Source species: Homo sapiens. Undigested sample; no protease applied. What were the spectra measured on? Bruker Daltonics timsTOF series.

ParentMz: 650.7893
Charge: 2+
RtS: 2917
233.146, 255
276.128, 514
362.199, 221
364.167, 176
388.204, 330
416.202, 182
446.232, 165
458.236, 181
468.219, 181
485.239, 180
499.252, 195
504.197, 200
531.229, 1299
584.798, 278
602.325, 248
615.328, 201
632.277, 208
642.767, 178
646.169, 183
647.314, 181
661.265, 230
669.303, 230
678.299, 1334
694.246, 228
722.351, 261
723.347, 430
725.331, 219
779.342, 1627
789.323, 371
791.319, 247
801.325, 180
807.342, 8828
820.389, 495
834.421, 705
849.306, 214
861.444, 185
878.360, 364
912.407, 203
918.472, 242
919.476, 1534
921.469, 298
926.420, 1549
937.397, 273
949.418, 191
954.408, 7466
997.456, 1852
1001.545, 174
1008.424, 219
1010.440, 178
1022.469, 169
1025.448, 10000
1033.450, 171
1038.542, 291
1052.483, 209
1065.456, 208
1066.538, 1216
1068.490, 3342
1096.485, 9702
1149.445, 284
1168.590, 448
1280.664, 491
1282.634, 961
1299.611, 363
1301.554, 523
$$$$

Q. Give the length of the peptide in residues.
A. 10 residues in total.

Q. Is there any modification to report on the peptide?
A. The answer is no.

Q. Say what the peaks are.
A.
ion	m/z
y2	276.128
b3	416.202
b4	531.229
b5	678.299
b6	807.342
b7	954.408
b8	1025.448
b9	1096.485
b5-NH3	661.265
b6-H2O	789.323
b7-NH3	937.397
b8-NH3	1008.424
a3	388.204
a6	779.342
a7	926.420
a8	997.456
a9	1068.490

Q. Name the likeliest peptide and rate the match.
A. {"RQMDFEFAAW": 0.99}